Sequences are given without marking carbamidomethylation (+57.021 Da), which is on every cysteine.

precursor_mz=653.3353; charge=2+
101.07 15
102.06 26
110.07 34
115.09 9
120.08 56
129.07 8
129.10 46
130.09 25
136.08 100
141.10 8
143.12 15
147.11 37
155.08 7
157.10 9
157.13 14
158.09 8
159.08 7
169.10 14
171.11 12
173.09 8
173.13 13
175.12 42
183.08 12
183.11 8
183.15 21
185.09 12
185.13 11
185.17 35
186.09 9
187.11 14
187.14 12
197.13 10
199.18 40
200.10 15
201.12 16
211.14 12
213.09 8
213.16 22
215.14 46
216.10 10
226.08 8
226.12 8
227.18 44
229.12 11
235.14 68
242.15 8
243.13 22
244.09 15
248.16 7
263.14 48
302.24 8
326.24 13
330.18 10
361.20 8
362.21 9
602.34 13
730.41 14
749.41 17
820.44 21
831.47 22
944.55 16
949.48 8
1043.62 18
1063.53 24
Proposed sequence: LENEAFLQWR
Certainty: very strong
Calculated monoisotopic mass: 1304.6513 Da
Mass error: +3.6 ppm
Cleavages seen: 7 of 9
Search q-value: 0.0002
Protein match: Large subunit GTPase 1 homolog (C53H9.2, O01826)
Position in protein: 138-147
Species: Caenorhabditis elegans
Neutral mass: 1304.656 Da
Identified fragments:
imm F: 120.08
a2: 215.14
y1: 175.12
imm E: 102.06
y8: 1063.53
b2: 243.13
y6: 820.44
y5: 749.41
imm Q: 101.07
y4: 602.34
y1-17: 158.09
y7: 949.48
y2: 361.20

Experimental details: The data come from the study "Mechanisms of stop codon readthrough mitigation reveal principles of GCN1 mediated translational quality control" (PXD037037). The study's record names Caenorhabditis elegans and Homo sapiens. The protease here was trypsin. The measurements used Q Exactive HF as the mass spectrometer and HCD for fragmentation.